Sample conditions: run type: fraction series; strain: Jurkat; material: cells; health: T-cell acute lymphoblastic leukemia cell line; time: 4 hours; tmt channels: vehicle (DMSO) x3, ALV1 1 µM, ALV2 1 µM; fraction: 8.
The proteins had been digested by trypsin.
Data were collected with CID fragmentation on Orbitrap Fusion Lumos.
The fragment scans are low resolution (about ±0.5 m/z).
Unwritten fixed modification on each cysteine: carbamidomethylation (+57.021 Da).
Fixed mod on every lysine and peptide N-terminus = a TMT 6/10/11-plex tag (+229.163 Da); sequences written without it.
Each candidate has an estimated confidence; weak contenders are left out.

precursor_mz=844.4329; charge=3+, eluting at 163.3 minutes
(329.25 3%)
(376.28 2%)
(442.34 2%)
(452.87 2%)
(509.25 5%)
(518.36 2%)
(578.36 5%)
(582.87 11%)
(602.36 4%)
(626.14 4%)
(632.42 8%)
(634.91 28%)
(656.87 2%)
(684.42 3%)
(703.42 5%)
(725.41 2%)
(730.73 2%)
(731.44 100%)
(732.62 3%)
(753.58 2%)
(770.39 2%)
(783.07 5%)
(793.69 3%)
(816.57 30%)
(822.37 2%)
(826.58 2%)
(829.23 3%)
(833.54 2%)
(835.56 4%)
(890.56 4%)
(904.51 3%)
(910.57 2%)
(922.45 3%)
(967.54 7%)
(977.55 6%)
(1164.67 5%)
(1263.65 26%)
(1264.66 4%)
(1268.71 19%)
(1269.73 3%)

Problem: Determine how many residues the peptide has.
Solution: 19 residues.

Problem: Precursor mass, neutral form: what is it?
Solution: Neutral mass: 2530.277 Da; formula: (m/z − 1.00728) × 3.

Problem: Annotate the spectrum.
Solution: 376.28 -> y1 +K; 578.36 -> y3 +SD; 725.41 -> y4 +F; 910.57 -> y6 +AN; 967.54 -> y7 +G; 1268.71 -> y10 +PGF; 634.91 -> y10++; 684.42 -> y11++ +V; 835.56 -> b5; 922.45 -> b6 +S; 1164.67 -> b8 +LE; 582.87 -> b8++; 1263.65 -> b9 +V; 632.42 -> b9++; 783.07 -> b12++ +PGF; 977.55 -> b16++; 822.37 -> y5-NH3; 1264.66 -> b9 isotope; 1269.73 -> y10 isotope

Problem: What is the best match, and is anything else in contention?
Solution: QQADYSLEVPGFGANFSDK
Confidence in the match: almost certain

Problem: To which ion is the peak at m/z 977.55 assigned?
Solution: The signal at m/z 977.55 is annotated b16++: the first 16 residues (QQADYSLEVPGFGANF), charge 2+.

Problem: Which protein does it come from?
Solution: Chromodomain-helicase-DNA-binding protein 6 (CHD6, Q8TD26), residues 2364 to 2382.

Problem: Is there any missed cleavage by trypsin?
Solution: Missed cleavages: none.